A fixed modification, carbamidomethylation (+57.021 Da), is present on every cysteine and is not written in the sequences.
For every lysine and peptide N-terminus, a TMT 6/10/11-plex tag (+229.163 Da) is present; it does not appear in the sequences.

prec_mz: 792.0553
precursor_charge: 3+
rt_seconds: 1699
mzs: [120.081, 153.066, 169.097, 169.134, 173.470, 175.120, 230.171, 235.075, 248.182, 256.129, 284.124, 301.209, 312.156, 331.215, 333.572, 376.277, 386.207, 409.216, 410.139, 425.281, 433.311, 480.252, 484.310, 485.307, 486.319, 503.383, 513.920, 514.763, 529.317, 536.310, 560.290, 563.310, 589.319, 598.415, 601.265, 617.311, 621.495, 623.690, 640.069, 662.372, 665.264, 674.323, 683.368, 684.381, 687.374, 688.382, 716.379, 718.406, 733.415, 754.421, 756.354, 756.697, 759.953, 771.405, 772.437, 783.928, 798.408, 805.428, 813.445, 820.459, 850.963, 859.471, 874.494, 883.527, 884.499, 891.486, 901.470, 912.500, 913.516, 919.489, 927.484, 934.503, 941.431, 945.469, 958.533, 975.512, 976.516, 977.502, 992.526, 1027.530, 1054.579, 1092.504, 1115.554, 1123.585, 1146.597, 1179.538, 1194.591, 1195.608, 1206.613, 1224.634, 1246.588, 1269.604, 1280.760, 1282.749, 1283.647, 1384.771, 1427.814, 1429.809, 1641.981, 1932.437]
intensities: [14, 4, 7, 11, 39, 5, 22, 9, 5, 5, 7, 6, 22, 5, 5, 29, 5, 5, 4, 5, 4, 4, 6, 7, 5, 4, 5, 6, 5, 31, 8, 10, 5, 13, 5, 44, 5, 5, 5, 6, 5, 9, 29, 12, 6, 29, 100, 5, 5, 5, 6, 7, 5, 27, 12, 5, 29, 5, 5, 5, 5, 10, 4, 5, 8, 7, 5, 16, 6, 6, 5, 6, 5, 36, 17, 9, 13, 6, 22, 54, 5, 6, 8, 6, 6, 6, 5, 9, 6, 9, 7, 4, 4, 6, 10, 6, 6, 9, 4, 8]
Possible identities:
- DSQGVPVDPASM(ox)FDFCK 0.99
Modifications: oxidation on M12 | Formula: C98[13C]8H162N22[15N]2O33S2 | Calculated monoisotopic mass: 2373.1387 Da | From protein: Ion transport domain-containing protein (CHLRE_09g390578v5, A0A2K3DE40) | Position in protein: 57-73 | Species: Chlamydomonas reinhardtii | Order taken from the database: D1-Q3, P9-A10
Fragment matches:
* 716.379 = b(5)
* 1027.530 = b(8)
* 617.311 = b(4)
* 945.469 = y(5)
* 536.310 = y(2)
* 376.277 = y(1)
* 798.408 = y(4)
* 688.382 = a(5)
* 683.368 = y(3)
* 230.171 = whole tag
* 312.156 = int(PVD)
* 912.500 = b(7)
* 120.081 = imm F
* 1195.608 = b(10)
* 674.323 = y(9)^2
* 560.290 = b(3)
* 284.124 = int(DPA)
* 1179.538 = y(7)
* 1092.504 = y(6)
* 256.129 = int(PAS)
* 589.319 = a(4)
* 665.264 = int(PASM(ox)FD)
* 813.445 = b(6)
* 410.139 = int(M(ox)FD)
Looks chimeric with: AFDVASATPQSIVSATAVGPTR (3+, m/z 792.43): y(1) 175.120, b(4) 662.372, b(5) 733.415, y(8) 772.437, y(9) 859.471, b(7) 891.486, y(10) 958.533, b(8) 992.526

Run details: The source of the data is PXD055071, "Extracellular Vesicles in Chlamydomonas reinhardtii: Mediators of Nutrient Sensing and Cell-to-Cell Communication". The biological material was derived from Chlamydomonas reinhardtii. Sample conditions: material: extracellular vesicles from culture medium. Proteins were digested with trypsin. Instrument used: Orbitrap Fusion. Fragmentation used: HCD.